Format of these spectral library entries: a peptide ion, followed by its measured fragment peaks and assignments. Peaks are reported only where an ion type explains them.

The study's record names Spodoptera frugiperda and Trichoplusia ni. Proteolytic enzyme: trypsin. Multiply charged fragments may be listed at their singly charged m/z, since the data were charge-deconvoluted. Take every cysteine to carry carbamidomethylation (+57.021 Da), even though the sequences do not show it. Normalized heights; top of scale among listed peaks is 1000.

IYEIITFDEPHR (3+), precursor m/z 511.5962
120.081/74 = Imm-F
136.076/314 = Imm-Y
175.119/88 = y1
187.145/38 = internal IT-CO
197.129/41 = internal IT-H2O
199.181/76 = internal II-CO
205.120/23 = y3++
215.139/238 = internal IT
225.123/32 = internal EI-H2O
227.102/12 = internal EP
227.176/29 = internal II
243.134/120 = internal EI
245.078/25 = internal DE
249.160/323 = a2
265.118/86 = internal YE-CO
277.154/126 = b2
293.114/256 = internal YE
312.179/24 = y2
338.207/10 = internal EII-H2O
356.219/26 = internal EII
364.153/31 = internal TFD
392.208/11 = y3-NH3
406.199/195 = b3
409.231/287 = y3
519.280/42 = b4
520.264/48 = y4-H2O
538.275/226 = y4
636.280/11 = y5-NH3
653.302/289 = y5
800.370/475 = y6
883.411/14 = y7-H2O
901.417/1000 = y7
1014.502/432 = y8
1127.582/143 = y9
1238.621/17 = y10-H2O
Certainty: 99%